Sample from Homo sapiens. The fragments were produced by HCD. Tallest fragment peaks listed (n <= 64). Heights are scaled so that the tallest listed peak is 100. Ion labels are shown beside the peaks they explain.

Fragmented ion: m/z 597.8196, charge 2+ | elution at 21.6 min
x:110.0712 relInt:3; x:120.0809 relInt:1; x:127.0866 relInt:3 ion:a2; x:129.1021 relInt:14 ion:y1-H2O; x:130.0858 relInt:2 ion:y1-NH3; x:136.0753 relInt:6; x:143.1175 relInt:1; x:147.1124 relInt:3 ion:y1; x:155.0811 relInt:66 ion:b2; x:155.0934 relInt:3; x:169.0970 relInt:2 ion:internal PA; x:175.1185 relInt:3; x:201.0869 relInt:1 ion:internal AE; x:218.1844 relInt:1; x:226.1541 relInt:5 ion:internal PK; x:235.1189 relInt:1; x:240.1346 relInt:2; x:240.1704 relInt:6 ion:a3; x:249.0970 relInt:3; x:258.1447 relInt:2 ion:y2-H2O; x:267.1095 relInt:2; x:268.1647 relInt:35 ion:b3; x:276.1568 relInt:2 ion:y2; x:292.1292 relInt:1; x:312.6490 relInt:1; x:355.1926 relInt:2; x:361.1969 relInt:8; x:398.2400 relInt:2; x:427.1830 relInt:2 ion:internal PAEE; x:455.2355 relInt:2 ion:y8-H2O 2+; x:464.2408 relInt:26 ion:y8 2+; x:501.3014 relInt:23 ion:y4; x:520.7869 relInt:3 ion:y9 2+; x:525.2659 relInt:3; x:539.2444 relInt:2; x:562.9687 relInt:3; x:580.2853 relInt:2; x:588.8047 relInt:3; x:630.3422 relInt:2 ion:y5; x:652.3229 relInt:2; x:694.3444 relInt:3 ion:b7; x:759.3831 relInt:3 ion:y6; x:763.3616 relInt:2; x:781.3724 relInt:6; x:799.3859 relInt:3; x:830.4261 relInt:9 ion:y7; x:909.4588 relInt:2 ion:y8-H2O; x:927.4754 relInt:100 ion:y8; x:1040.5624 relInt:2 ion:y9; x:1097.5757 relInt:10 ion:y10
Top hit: PGLPAEEPKEK (prob. 0.99)
Mods: none; Elemental formula: C53H87N13O18; Monoisotopic mass: 1193.6292 Da; Matched intensity: 83%; Cleavages seen: 9 of 10; From protein: Multifunctional protein CAD (CAD, P27708); Location: 1861-1871; Order taken from the database: P8-K9